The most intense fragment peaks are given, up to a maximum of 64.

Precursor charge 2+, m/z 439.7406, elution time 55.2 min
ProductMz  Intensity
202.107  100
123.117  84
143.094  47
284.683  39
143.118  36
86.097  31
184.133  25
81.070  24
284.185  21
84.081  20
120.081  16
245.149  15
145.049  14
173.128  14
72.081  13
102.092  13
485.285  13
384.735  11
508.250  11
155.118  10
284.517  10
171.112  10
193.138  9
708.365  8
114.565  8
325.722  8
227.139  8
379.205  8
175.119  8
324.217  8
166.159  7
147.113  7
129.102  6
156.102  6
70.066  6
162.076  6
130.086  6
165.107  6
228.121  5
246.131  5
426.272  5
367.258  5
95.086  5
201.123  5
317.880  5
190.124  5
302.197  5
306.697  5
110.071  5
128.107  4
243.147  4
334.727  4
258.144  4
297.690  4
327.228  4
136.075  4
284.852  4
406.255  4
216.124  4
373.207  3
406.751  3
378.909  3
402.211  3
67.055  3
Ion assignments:
* 175.119 = y1 +R
* 379.205 = y3 +GF
* 508.250 = y4 +E
* 708.365 = y6 +SI
* 171.112 = b2 +GL
* 258.144 = b3 +S
* 143.118 = a2
* 86.097 = imm. L/I
* 120.081 = imm. F
Leading candidate: GLSIEGFR
Assignment confidence: 0.95
PTMs: none; Chemical formula: C39H63N11O12; Calculated monoisotopic mass: 877.4658 Da; Error: +1.0 ppm; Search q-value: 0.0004

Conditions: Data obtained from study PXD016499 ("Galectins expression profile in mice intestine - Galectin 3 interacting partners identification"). Species sampled: Mus musculus. Experimental condition: strain: C57BL/6; material: jejunum enterocytes. Digestion of the proteins employed trypsin. Note that fragmentation was by HCD.